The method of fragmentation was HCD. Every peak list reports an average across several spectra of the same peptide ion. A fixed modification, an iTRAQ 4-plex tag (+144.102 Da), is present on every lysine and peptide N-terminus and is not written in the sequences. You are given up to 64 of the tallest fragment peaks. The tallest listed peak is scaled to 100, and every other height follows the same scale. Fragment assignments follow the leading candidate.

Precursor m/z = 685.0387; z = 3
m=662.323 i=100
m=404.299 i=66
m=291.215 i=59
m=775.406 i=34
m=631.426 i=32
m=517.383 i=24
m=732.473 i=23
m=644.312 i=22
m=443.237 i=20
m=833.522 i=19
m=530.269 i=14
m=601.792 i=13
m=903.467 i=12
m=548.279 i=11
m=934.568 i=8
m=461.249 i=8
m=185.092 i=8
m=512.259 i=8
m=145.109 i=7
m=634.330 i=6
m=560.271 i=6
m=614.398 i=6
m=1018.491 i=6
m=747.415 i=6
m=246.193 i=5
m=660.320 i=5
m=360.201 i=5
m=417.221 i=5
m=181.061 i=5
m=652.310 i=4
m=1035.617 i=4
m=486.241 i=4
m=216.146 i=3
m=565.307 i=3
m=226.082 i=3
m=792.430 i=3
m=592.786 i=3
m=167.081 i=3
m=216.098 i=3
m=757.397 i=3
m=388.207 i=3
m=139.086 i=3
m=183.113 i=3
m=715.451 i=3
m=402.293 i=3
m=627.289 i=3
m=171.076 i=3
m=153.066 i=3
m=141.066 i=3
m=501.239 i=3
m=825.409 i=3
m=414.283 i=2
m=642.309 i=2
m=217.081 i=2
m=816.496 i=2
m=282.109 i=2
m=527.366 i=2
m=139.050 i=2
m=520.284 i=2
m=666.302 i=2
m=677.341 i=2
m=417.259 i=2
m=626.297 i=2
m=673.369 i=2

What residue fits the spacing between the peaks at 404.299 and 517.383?
That is a gap of 113.084, so it matches leucine or isoleucine (L/I) (residue mass 113.084).

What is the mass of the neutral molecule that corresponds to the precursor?
2052.094 Da, i.e. (m/z − 1.00728) × 3.

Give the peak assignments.
291.215 (y_1 +K) | 404.299 (y_2 +I) | 517.383 (y_3 +L) | 631.426 (y_4 +N) | 732.473 (y_5 +T) | 833.522 (y_6 +T) | 934.568 (y_7 +T) | 1035.617 (y_8 +T) | 565.307 (y_14^3) | 216.146 (b_1 +A) | 360.201 (b_3 +SG) | 461.249 (b_4 +T) | 548.279 (b_5 +S) | 662.323 (b_6 +N) | 775.406 (b_7 +L) | 903.467 (b_8 +Q) | 1018.491 (b_9 +D) | 614.398 (y_4-17) | 715.451 (y_5-17) | 816.496 (y_6-17) | 443.237 (b_4-18) | 530.269 (b_5-18) | 644.312 (b_6-18) | 757.397 (b_7-18) | 520.284 (a_5) | 634.330 (a_6) | 747.415 (a_7) | 216.098 (TN internal) | 217.081 (DT internal) | 145.109 (intact tag)

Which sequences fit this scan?
ASGTSNLQDTTTTNLIK
Estimated confidence: 0.99
Competing matches: none in contention